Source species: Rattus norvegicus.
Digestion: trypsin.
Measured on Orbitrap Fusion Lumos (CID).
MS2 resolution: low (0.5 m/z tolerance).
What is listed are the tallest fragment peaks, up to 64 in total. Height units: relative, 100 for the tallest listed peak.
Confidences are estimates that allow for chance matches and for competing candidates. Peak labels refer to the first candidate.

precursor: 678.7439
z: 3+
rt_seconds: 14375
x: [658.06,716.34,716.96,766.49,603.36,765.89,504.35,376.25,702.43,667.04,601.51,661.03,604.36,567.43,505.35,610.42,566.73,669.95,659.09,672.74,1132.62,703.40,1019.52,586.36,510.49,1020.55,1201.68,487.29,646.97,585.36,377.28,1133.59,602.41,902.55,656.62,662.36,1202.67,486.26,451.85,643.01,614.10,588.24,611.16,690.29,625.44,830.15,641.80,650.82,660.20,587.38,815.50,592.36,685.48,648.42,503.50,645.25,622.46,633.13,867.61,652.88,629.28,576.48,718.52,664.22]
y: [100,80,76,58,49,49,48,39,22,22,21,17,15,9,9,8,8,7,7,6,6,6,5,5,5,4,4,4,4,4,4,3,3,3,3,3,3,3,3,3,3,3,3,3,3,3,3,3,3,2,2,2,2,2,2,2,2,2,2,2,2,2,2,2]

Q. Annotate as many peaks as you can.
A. b10-H2O++ (658.06), b11++ or b4-H2O (716.34), y3 (603.36), b12++ (765.89), y2 (504.35), y1 (376.25), y4 (702.43), b10++ (667.04), b9-H2O++ (601.51), y3 13C (604.36), y2 13C (505.35), b9++ (610.42), b8++ (566.73), b8 (1132.62), y4 13C (703.40), b7 (1019.52), y3-NH3 (586.36), b9-H2O (1201.68), y2-NH3 (487.29), y1 13C (377.28), b8 13C (1133.59), y6 (902.55), b9-H2O 13C (1202.67), y2-H2O (486.26), y10++ (650.82), y3-NH3 13C (587.38), y5 (815.50)

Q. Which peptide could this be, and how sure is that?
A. [+229.1629]-IYIDDGLISLVVQK[+229.1629], almost certain, 99%

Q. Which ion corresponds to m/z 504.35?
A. The ion y2 accounts for m/z 504.35: the last 2 residues (QK), charge 1+.

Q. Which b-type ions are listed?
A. b7, b8, b9, b10 and b12.